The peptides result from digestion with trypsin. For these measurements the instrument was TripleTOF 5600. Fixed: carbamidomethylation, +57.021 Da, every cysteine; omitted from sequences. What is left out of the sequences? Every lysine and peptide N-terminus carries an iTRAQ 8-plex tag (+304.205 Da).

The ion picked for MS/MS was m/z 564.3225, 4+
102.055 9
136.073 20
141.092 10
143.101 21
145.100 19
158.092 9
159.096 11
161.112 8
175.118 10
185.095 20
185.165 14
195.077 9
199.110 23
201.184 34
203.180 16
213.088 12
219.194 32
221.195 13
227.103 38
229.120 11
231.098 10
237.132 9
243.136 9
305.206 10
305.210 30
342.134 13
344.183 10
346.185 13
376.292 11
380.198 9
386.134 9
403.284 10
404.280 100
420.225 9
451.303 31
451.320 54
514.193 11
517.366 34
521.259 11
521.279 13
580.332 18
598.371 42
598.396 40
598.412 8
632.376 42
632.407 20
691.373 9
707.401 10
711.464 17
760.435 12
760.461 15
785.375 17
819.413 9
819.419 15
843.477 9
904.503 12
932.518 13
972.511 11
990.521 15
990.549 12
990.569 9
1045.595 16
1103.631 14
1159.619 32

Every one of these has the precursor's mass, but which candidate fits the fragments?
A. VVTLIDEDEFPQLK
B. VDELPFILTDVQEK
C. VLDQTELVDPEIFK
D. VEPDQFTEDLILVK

Option C. The counts of b and y ions that match are 2 for A, 2 for B, 8 for C and 2 for D.

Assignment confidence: 0.99
Peak assignments:
m/z 102.06: imm(E)
m/z 342.13: internal DPE
m/z 344.18: internal TEL
m/z 376.29: a1
m/z 404.28: b1
m/z 451.32: y1
m/z 517.37: b2
m/z 598.40: y2
m/z 711.46: y3
m/z 760.46: b4
m/z 843.48: b5-H2O
m/z 972.51: b6-H2O
m/z 990.55: b6
m/z 1103.63: b7